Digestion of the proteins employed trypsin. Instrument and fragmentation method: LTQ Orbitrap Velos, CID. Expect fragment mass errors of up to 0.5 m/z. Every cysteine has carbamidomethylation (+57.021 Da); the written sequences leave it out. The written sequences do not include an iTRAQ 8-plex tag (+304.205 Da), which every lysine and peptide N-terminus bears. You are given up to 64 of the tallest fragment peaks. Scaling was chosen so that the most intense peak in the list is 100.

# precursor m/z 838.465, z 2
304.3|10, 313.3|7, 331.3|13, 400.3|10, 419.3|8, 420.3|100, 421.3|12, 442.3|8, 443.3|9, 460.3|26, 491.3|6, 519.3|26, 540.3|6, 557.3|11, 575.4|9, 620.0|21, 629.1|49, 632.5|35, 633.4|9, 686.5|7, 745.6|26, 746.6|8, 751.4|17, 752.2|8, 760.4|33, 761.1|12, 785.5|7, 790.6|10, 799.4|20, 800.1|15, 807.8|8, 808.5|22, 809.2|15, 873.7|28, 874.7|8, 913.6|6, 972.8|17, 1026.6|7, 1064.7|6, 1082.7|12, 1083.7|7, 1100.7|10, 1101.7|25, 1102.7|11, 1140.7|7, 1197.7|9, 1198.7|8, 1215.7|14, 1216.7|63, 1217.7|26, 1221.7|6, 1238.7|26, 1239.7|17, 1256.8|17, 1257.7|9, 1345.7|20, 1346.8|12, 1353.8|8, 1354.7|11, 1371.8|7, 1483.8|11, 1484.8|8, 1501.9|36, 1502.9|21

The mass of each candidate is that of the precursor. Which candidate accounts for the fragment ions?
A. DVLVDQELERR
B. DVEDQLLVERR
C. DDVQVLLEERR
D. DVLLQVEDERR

Selected: D, DVLLQVEDERR.

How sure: 0.99
Assignments:
b1	420.3
b8	1216.7
y10++	629.1
b10	1501.9
b3	632.5
b5	873.7
b8 isotope	1217.7
b4	745.6
b2	519.3
y10-H2O	1238.7
y3	460.3
b7	1101.7
y10-H2O++	620.0
b10 isotope	1502.9
b9	1345.7
b6	972.8
y10	1256.8
y2	331.3
b9 isotope	1346.8
b1 isotope	421.3
b10-H2O	1483.8
b7 isotope	1102.7
y4-H2O	557.3
y10 isotope	1257.7
b3 isotope	633.4
y4	575.4
y3-NH3	443.3
b5 isotope	874.7
b4 isotope	746.6
y3-H2O	442.3
y6-H2O	785.5
y8-H2O	1026.6
y2-H2O	313.3
y5-H2O	686.5
y9-NH3	1140.7
y7-H2O	913.6
a2	491.3